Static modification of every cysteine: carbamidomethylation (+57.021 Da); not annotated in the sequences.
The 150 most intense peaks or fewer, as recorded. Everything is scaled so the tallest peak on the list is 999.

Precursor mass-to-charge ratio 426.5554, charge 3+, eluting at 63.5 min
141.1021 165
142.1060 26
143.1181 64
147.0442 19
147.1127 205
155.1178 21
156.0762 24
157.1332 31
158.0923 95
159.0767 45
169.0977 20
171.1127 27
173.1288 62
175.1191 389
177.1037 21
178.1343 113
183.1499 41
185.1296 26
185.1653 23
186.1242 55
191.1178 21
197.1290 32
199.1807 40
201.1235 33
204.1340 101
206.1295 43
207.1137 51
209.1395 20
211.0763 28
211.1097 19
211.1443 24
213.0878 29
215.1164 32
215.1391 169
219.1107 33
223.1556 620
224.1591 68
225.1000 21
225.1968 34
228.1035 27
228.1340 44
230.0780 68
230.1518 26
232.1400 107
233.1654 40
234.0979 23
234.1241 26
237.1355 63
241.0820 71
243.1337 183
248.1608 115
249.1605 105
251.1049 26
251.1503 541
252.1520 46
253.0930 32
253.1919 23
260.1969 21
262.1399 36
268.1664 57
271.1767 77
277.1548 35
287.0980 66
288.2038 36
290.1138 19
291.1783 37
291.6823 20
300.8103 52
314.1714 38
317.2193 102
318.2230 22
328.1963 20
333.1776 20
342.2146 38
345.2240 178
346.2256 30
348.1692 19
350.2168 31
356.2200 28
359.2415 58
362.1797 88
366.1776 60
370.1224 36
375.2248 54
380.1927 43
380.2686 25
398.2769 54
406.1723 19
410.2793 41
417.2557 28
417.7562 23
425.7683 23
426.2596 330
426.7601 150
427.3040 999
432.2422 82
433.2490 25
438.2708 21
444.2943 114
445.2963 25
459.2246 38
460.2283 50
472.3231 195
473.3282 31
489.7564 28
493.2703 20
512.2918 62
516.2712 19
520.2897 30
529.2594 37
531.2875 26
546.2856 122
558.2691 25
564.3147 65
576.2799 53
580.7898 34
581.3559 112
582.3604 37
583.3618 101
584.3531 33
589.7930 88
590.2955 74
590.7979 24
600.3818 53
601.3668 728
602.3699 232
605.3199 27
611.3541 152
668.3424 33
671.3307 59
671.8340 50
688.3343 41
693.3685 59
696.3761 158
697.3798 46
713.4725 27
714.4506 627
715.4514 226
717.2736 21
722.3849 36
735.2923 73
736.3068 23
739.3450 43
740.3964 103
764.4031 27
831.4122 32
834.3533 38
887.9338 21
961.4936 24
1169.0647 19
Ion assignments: 175.1191 -> y1+ +R | 232.1400 -> y2+ +G | 345.2240 -> y3+ +I | 444.2943 -> y4+ +V | 581.3559 -> y5+ +H | 291.1783 -> y5++ | 696.3761 -> y6+ +D | 589.7930 -> y10++ | 211.1097 -> b2+ +VQ(-17.03) | 834.3533 -> b7+ | 158.0923 -> y1-NH3+ | 215.1164 -> y2-NH3+ | 328.1963 -> y3-NH3+ | 580.7898 -> y10-H2O++ | 291.6823 -> y5++ isotope | 346.2256 -> y3+ isotope | 445.2963 -> y4+ isotope | 582.3604 -> y5+ isotope | 590.2955 -> y10++ isotope | 590.7979 -> y10++ 2nd isotope | 697.3798 -> y6+ isotope
Ranked matches:
- VQ(-17.03)EEIDHVIGR [about even, 40%]

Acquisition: This one is from Rattus norvegicus. The sample: strain: Sprague-Dawley; material: liver; treatment: none (standard diet alone); dose: 0 mg/kg body weight; medium: standard diet; time: 12 weeks. The sample was digested using trypsin. Instrument = Q Exactive; fragmentation = HCD.